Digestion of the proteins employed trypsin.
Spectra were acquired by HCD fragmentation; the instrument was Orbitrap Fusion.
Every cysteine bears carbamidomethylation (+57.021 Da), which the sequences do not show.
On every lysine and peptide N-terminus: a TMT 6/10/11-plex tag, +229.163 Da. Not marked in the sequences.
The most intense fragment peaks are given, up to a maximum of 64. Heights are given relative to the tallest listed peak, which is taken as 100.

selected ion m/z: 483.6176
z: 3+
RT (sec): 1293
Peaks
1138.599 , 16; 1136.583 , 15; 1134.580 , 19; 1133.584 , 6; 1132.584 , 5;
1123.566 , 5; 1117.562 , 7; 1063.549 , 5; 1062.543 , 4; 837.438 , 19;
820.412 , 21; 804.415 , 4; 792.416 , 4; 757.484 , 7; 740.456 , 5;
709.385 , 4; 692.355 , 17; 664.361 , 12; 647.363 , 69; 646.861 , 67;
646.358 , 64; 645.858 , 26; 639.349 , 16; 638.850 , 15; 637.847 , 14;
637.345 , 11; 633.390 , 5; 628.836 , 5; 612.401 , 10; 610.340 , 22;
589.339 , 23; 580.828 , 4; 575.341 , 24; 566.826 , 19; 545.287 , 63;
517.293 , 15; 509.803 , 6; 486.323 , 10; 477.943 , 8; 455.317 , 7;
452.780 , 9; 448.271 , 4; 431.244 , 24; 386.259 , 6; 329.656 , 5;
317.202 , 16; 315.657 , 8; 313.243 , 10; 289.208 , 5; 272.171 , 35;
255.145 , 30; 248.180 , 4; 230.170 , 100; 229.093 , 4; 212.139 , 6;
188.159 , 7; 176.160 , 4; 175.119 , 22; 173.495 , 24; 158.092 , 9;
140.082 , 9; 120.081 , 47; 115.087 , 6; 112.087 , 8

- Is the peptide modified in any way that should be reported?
  No, none to report.

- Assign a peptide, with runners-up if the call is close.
  1. SNNFQKPR (confident, 99%)

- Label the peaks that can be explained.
  imm. R-NH3 (112.09), imm. F (120.08), y1-NH3 (158.09), y1 (175.12), cleaved tag (230.17), y2-NH3 (255.15), y2 (272.17), a1 (289.21), b1 (317.20), b2 (431.24), y5 2+ (452.78), p-NH3 3+ (477.94), y6 2+ (509.80), a3 (517.29), b3 (545.29), y7 2+ (566.83), b6-NH3 2+ (580.83), b6 2+ (589.34), y3-NH3 (612.40), int(FQK) (633.39), a4 (664.36), b4 (692.36), y4-NH3 (740.46), y4 (757.48), a5 (792.42), b5 (820.41)

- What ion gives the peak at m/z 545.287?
  The m/z 545.287 peak is b3, meaning the first 3 residues (SNN), charge 1+.